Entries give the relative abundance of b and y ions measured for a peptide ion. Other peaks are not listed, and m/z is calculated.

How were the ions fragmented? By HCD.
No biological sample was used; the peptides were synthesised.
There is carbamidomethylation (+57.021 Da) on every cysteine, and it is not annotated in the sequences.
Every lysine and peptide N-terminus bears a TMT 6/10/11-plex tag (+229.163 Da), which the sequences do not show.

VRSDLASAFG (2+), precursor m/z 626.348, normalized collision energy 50
(223.108 | 695) (y2)
(329.239 | 608) (b1)
(400.745 | 348) (b5 2+)
(436.264 | 348) (b6 2+)
(479.780 | 87) (b7 2+)
(485.340 | 130) (b2)
(572.372 | 87) (b3)
(687.399 | 999) (b4)
(800.483 | 217) (b5)
(871.520 | 130) (b6)
(958.552 | 130) (b7)

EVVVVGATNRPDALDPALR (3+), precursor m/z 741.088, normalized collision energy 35
(175.119 | 140) (y1)
(288.203 | 10) (y2)
(359.213 | 120) (b1)
(456.293 | 999) (y4)
(458.281 | 120) (b2)
(557.350 | 130) (b3)
(627.872 | 40) (b10 2+)
(656.418 | 140) (b4)
(733.912 | 140) (b12 2+)
(769.430 | 20) (b13 2+)
(783.423 | 10) (y15 2+)
(812.508 | 60) (b6)
(825.972 | 20) (b14 2+)
(832.958 | 10) (y16 2+)
(870.468 | 10) (y8)
(882.492 | 20) (y17 2+)
(883.486 | 569) (b15 2+)
(932.026 | 20) (y18 2+)
(967.521 | 110) (y9)
(1024.073 | 10) (b18 2+)
(1537.854 | 20) (b13)

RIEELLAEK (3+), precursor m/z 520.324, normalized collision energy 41
(193.639 | 90) (b1 2+)
(250.181 | 10) (b2 2+)
(314.703 | 330) (b3 2+)
(376.276 | 559) (y1)
(379.224 | 989) (b4 2+)
(386.271 | 70) (b1)
(435.766 | 450) (b5 2+)
(492.308 | 330) (b6 2+)
(505.318 | 579) (y2)
(527.827 | 170) (b7 2+)
(576.355 | 999) (y3)
(592.348 | 80) (b8 2+)
(628.398 | 90) (b3)
(689.440 | 340) (y4)
(757.441 | 360) (b4)
(802.524 | 90) (y5)
(870.525 | 280) (b5)
(931.566 | 30) (y6)
(983.609 | 120) (b6)
(1054.646 | 70) (b7)
(1060.609 | 10) (y7)
(1173.693 | 10) (y8)
(1183.688 | 50) (b8)

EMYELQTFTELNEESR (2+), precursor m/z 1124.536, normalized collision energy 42
(175.119 | 270) (y1)
(262.151 | 410) (y2)
(359.213 | 999) (b1)
(391.194 | 140) (y3)
(490.253 | 589) (b2)
(520.236 | 70) (y4)
(634.279 | 80) (y5)
(653.317 | 380) (b3)
(747.363 | 200) (y6)
(782.359 | 749) (b4)
(876.406 | 50) (y7)
(895.443 | 220) (b5)
(977.453 | 60) (y8)
(1023.502 | 150) (b6)
(1124.522 | 130) (y9)
(1225.570 | 60) (y10)
(1353.628 | 30) (y11)
(1466.712 | 40) (y12)

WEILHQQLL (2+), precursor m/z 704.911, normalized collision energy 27
(132.102 | 20) (y1)
(245.186 | 20) (y2)
(373.245 | 50) (y3)
(454.763 | 70) (b5 2+)
(501.303 | 40) (y4)
(518.792 | 320) (b6 2+)
(545.292 | 30) (b2)
(582.822 | 999) (b7 2+)
(638.362 | 70) (y5)
(639.364 | 849) (b8 2+)
(658.376 | 60) (b3)
(751.446 | 20) (y6)
(771.460 | 150) (b4)
(864.530 | 10) (y7)
(908.519 | 140) (b5)
(1036.578 | 70) (b6)

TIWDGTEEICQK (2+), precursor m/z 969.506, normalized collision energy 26
(331.218 | 214) (b1)
(376.276 | 285) (y1)
(444.302 | 357) (b2)
(504.334 | 71) (y2)
(630.381 | 143) (b3)
(664.365 | 214) (y3)
(745.408 | 999) (b4)
(777.449 | 143) (y4)
(906.492 | 143) (y5)
(1035.534 | 71) (y6)
(1161.562 | 143) (b8)
(1193.603 | 785) (y8)
(1274.647 | 143) (b9)
(1308.630 | 143) (y9)
(1494.710 | 285) (y10)
(1607.794 | 71) (y11)